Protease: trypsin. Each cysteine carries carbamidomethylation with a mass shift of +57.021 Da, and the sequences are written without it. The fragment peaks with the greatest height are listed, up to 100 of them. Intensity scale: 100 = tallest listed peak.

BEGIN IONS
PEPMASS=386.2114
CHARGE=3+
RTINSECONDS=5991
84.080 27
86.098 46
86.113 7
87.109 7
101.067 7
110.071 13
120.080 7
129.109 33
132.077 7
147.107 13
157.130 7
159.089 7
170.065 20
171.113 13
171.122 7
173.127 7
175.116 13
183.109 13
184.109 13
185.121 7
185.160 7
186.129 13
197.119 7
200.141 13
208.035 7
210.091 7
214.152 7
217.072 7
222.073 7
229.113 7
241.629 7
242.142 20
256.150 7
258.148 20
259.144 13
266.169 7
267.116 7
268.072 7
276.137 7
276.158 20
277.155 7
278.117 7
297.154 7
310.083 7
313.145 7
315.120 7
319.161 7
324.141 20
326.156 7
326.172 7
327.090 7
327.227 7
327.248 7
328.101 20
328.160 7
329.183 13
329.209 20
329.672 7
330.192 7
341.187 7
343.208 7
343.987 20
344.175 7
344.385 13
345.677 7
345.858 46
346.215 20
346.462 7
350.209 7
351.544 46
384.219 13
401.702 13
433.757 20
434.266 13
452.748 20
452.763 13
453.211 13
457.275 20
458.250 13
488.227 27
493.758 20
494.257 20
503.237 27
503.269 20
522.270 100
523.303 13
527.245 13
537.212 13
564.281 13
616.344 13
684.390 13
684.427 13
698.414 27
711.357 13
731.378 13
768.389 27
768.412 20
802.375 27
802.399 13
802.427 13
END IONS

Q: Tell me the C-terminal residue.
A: K, that is, lysine.

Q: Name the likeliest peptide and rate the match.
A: {"IGALADKPN(deam)EK": "98%"}

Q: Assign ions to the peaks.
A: K-NH3 immonium = 84.080, L/I immonium = 86.098, y1 = 147.107, b2 = 171.113, a3 = 214.152, b3 = 242.142, y2-H2O = 258.148, y2 = 276.158, int. DKP = 341.187, y7^2+ = 401.702, y8^2+ = 458.250, y4 = 488.227, y9^2+ = 493.758, y9^2+ isotope = 494.257, y10^2+ = 522.270, b6-H2O = 523.303, y5 = 616.344, y6 = 731.378, y7 = 802.399

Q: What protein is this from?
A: L-glutamate gamma-semialdehyde dehydrogenase (F7218_02085, A0A7K1NZN3, Helicobacter pylori), residues 815 to 825 (not unique: other genes encoding it, 29).

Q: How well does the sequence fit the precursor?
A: The mass error is -1.0 ppm, as the calculated m/z is 386.2118.